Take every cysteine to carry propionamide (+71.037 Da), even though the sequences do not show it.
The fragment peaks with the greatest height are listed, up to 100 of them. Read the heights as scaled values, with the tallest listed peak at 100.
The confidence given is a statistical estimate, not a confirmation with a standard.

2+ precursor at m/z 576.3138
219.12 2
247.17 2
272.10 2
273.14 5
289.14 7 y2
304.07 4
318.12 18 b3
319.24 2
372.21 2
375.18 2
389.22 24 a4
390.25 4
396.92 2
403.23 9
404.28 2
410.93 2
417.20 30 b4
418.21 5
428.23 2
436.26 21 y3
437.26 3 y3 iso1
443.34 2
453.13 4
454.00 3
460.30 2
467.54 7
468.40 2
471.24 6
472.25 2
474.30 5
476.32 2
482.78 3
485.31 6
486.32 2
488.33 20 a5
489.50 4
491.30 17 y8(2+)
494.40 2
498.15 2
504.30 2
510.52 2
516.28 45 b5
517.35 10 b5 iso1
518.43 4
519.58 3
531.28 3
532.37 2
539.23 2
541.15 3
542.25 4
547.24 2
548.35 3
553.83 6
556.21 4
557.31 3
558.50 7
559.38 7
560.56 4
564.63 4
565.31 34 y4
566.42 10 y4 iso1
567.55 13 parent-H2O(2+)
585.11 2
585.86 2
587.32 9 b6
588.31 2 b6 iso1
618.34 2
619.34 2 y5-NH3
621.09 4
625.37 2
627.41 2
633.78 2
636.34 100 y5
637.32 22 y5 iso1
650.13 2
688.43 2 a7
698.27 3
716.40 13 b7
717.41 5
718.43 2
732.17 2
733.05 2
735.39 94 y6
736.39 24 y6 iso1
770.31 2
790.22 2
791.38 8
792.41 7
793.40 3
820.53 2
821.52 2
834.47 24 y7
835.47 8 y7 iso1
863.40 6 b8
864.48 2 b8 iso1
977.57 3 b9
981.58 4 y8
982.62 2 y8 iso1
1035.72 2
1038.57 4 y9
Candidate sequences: {"LGFVVAEFNR": "very high"}
Mods: none
Monoisotopic mass: 1150.6135 Da
Error: -0.4 ppm
Matched intensity: 72%
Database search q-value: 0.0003
Neutral mass: 1150.613 Da
Residues the ladder does not order: none

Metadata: Conditions of this sample: run type: fraction series; organism: Methanosaeta and Candidatus Velamenicoccus archaeovorus (enrichment culture); material: cells; medium: methanogenic medium with limonene as carbon source; extract: 10 000 S pellet (10kS cells); fraction: gel slice 10. Digestion: trypsin. Fragment spectra were generated by CID and measured on LTQ Orbitrap Velos. MS2 resolution: low (0.5 m/z tolerance).